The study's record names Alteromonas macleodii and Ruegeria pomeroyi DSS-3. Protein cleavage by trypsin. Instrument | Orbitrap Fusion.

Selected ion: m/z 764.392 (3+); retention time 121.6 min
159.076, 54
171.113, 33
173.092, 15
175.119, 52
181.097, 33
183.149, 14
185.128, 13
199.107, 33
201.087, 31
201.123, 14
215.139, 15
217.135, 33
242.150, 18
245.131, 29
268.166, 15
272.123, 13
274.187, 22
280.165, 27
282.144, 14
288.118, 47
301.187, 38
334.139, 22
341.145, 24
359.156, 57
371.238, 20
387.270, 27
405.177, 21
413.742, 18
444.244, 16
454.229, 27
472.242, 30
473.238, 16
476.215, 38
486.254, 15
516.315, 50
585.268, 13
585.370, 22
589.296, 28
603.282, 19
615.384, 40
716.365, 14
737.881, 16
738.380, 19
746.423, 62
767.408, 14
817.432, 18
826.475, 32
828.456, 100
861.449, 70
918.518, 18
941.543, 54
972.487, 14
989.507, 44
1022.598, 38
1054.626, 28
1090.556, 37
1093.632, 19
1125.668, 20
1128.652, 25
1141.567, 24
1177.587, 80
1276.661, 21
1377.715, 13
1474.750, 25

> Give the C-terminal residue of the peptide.
Arginine (R)

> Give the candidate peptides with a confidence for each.
SAEALMLTPTVSTQDMVEIVR
Chance of being right: 99%

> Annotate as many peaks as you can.
- b2, 159.076
- internal TP-CO, 171.113
- internal AE-CO, 173.092
- y1, 175.119
- internal TP-H2O, 181.097
- internal AL, 185.128
- internal TP, 199.107
- internal AE, 201.087
- internal TV, 201.123
- internal LT, 215.139
- internal LM-CO, 217.135
- internal LM, 245.131
- internal AEA, 272.123
- y2, 274.187
- b3, 288.118
- b4-H2O, 341.145
- b4, 359.156
- y3, 387.270
- a5, 444.244
- b5-H2O, 454.229
- b5, 472.242
- y8-H2O++, 486.254
- y4, 516.315
- b6-H2O, 585.268
- y10++, 589.296
- b6, 603.282
- y5, 615.384
- b7, 716.365
- y13++, 737.881
- y13++ iso1, 738.380
- y6, 746.423
- y7, 861.449
- y8-NH3, 972.487
- y8, 989.507
- y9, 1090.556
- y10, 1177.587
- y11, 1276.661
- y12, 1377.715
- y13, 1474.750

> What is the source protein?
Probable branched-chain-amino-acid aminotransferase (SPO0388, Q5LXH5, Ruegeria pomeroyi), residues 60 to 80.

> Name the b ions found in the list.
b2, b3, b4, b5, b6 and b7.

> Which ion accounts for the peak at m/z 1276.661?
The peak at m/z 1276.661 is y11: the last 11 residues (VSTQDMVEIVR), charge 1+.